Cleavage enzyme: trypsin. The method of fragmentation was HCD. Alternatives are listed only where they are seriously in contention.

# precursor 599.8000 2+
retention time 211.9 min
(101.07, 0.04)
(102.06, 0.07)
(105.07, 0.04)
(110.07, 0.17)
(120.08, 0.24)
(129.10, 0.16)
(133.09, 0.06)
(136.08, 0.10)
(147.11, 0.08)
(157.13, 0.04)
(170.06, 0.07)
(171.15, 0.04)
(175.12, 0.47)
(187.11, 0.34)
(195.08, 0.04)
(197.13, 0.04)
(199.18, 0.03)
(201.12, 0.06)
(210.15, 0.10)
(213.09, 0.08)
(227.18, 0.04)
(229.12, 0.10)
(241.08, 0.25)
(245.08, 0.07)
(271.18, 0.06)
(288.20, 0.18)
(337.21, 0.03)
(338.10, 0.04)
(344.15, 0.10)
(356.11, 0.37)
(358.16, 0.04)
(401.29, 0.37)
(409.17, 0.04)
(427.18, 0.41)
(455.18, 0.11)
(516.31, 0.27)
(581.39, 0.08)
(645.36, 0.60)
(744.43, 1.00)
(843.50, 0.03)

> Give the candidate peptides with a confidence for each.
[Gln->pyro-Glu]-QEDVVEDLLR
Conf.: 99%

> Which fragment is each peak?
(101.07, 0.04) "immonium Q"
(102.06, 0.07) "immonium E"
(105.07, 0.04) "?"
(110.07, 0.17) "?"
(120.08, 0.24) "?"
(129.10, 0.16) "?"
(133.09, 0.06) "?"
(136.08, 0.10) "?"
(147.11, 0.08) "?"
(157.13, 0.04) "?"
(170.06, 0.07) "?"
(171.15, 0.04) "?"
(175.12, 0.47) "y1"
(187.11, 0.34) "?"
(195.08, 0.04) "?"
(197.13, 0.04) "?"
(199.18, 0.03) "internal LL-CO"
(201.12, 0.06) "internal VE-CO"
(210.15, 0.10) "?"
(213.09, 0.08) "a2"
(227.18, 0.04) "internal LL"
(229.12, 0.10) "internal VE"
(241.08, 0.25) "b2"
(245.08, 0.07) "internal ED"
(271.18, 0.06) "y2-NH3"
(288.20, 0.18) "y2"
(337.21, 0.03) "?"
(338.10, 0.04) "b3-H2O"
(344.15, 0.10) "internal EDV"
(356.11, 0.37) "b3"
(358.16, 0.04) "internal EDL"
(401.29, 0.37) "y3"
(409.17, 0.04) "?"
(427.18, 0.41) "a4"
(455.18, 0.11) "b4"
(516.31, 0.27) "y4"
(581.39, 0.08) "?"
(645.36, 0.60) "y5"
(744.43, 1.00) "y6"
(843.50, 0.03) "y7"

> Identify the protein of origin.
Nuclear factor NF-kappa-B p105 subunit (NFKB1, P19838), residues 594 to 603.

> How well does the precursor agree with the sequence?
The calculated m/z comes out at 599.8011, for an error of -1.9 ppm.

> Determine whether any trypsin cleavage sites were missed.
The peptide contains none.

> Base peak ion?
m/z 744.43 is labelled y6, which refers to the last 6 residues (VEDLLR), charge 1+.